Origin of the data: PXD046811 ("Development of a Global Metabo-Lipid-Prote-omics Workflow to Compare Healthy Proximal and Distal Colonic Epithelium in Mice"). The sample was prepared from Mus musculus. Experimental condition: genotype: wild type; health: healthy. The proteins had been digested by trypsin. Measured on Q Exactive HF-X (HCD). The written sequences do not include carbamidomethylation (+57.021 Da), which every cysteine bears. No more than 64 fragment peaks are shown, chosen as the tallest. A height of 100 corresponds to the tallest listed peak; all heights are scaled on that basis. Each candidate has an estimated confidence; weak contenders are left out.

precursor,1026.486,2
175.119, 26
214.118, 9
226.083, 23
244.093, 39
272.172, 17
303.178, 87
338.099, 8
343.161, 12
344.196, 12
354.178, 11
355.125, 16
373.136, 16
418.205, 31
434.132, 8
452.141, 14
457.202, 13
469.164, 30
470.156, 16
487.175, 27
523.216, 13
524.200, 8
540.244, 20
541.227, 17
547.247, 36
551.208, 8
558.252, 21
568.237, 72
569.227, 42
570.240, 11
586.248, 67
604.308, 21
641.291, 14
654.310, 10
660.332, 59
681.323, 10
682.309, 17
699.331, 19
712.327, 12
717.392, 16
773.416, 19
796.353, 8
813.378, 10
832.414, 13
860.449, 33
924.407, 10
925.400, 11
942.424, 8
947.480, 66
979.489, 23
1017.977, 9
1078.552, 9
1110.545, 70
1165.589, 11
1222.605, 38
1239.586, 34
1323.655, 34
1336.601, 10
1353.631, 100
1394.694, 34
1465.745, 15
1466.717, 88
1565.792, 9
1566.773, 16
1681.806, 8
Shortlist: {"ENENVINEYSSILEDQR": 0.99}
Chemical formula: C85H134N24O35 | Calculated monoisotopic mass: 2050.9443 Da | Intensity explained: 73% | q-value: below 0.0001 | Protein: Fibrinogen beta chain (Fgb, Q8K0E8) | Position in protein: 154-170 | Precursor neutral mass: 2050.957 Da
Peaks accounted for: 175.119 y1; 214.118 int(NV); 226.083 b2-H2O; 244.093 b2; 303.178 y2; 343.161 int(ENV); 355.125 b3-H2O; 373.136 b3; 418.205 y3; 457.202 int(NENV); 469.164 b4-H2O; 470.156 b4-NH3; 487.175 b4; 547.247 y4; 558.252 a5; 568.237 b5-H2O; 569.227 b5-NH3; 586.248 b5; 660.332 y5; 681.323 b6-H2O; 682.309 b6-NH3; 699.331 b6; 773.416 y6; 796.353 b7-NH3; 813.378 b7; 860.449 y7; 924.407 b8-H2O; 942.424 b8; 947.480 y8; 1017.977 p-NH3++; 1110.545 y9; 1239.586 y10; 1336.601 y11-NH3; 1353.631 y11; 1466.717 y12; 1565.792 y13
Another precursor seems to contribute: GTGGVDTAATGSVFDISNLDR, charge 2, m/z 1027.00; its peaks: 604.308 y5; 717.392 y6; 832.414 y7; 979.489 y8; 1078.552 y9; 1165.589 y10; 1222.605 y11; 1323.655 y12; 1394.694 y13; 1566.773 y15; 1681.806 y16